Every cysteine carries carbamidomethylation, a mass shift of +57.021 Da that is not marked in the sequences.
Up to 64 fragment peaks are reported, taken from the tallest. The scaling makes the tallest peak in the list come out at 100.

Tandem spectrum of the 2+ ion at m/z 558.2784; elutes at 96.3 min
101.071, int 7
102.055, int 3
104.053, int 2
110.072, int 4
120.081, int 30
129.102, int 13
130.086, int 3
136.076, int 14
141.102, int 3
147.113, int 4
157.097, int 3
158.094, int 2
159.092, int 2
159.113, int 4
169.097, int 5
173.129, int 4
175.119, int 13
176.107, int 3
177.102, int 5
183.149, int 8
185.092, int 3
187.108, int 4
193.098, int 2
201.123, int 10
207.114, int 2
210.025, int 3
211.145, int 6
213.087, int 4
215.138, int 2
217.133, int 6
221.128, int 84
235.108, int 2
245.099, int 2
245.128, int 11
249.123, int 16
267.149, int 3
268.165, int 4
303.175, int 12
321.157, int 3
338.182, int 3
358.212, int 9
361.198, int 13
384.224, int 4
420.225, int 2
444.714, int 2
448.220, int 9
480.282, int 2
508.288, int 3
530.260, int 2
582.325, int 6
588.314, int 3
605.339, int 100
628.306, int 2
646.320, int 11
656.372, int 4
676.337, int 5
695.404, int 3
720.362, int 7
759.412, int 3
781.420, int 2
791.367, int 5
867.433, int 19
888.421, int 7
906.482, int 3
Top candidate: TFFDPAVYR
How sure: 0.99
Other possibilities: none
Elemental formula: C54H74N12O14; Monoisotopic mass: 1114.5447 Da; Share of listed intensity explained: 61%; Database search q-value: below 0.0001; Protein match: Proline iminopeptidase (DPMN_057837, A0A9D4HFD0); Protein positions: 84-92
Explained peaks: immonium F at 120.081; immonium Y at 136.076; int. PA-CO at 141.102; y1-NH3 at 158.094; int. PA at 169.097; y1 at 175.119; int. DP-CO at 185.092; int. DP at 213.087; a2 at 221.128; b2 at 249.123; int. PAV at 268.165; y5²⁺ at 303.175; y2-NH3 at 321.157; y2 at 338.182; y3-NH3 at 420.225; y4 at 508.288; y5-NH3 at 588.314; y5 at 605.339; y6 at 720.362; y7 at 867.433
Looks chimeric with: LPFLPTPM[+15.9949]GK [z=2] - y1 at 147.113; b2 at 211.145; b3 at 358.212; y4 at 448.220; y6 at 646.320; y7 at 759.412

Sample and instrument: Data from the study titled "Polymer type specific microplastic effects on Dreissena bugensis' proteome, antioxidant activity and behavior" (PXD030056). The sample is from Dreissena rostriformis bugensis. Quagga mussels (Dreissena bugensis) were exposed for nine days to microplastic particles of polyamide, polyethylene terephthalate, polystyrene or polylactic acid, or to ground mussel shell as a natural particle control. Behaviour, antioxidant enzyme activity and the digestive gland proteome were compared between exposure groups. Experimental condition: material: digestive gland. Digestion protease: trypsin. Instrument of acquisition: Q Exactive HF-X.